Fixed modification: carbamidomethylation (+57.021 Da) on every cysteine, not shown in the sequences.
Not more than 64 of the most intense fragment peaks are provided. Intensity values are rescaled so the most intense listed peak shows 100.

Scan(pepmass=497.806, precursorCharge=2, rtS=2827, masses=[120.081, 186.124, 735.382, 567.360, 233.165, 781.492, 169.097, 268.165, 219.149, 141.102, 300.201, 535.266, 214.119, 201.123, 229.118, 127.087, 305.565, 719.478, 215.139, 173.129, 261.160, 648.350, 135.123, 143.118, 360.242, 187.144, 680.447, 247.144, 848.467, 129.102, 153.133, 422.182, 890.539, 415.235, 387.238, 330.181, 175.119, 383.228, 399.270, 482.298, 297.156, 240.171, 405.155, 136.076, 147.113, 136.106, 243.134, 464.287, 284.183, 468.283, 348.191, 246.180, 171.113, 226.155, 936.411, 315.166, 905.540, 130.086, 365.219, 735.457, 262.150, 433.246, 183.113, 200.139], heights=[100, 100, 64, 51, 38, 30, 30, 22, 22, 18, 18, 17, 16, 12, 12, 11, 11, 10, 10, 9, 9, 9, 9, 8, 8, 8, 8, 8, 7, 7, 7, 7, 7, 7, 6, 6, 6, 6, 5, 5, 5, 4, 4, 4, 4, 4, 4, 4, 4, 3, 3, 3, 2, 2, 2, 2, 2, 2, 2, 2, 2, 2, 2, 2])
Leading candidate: NVTLPAVFK(+6)
Confidence: 99%
Elemental formula: C41[13C]6H77N11O12
Share of listed intensity explained: 64%
Cleavages seen: 6 of 8
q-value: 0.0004
Source protein: Large ribosomal subunit protein uL4 (Rpl4, Q9D8E6)
Position in protein: 21-29
Organism: Mus musculus
Order taken from the database: N1-V2, P5-A6
Peak labels:
120.081: imm(F)
186.124: a2
567.360: y5
781.492: y7
169.097: int. PA
268.165: int. PAV
219.149: int. VF-CO
141.102: int. PA-CO
300.201: y2
214.119: b2
201.123: int. VT
215.139: int. TL
173.129: int. VT-CO
135.123: y1-H2O
143.118: int. AV-CO
187.144: int. TL-CO
680.447: y6
247.144: int. VF
153.133: y1
415.235: int. PAVF
383.228: int. TLPA
399.270: y3
297.156: b3-H2O
136.106: y1-NH3
284.183: y5²⁺
171.113: int. AV
315.166: b3
183.113: int. VT-H2O

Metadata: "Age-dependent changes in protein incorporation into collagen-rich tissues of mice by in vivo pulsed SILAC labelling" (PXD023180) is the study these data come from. The biological source of the sample is Mus musculus. Conditions of this sample: treatment: pulsed SILAC heavy lysine diet. Enzyme: trypsin. Fragmentation: HCD.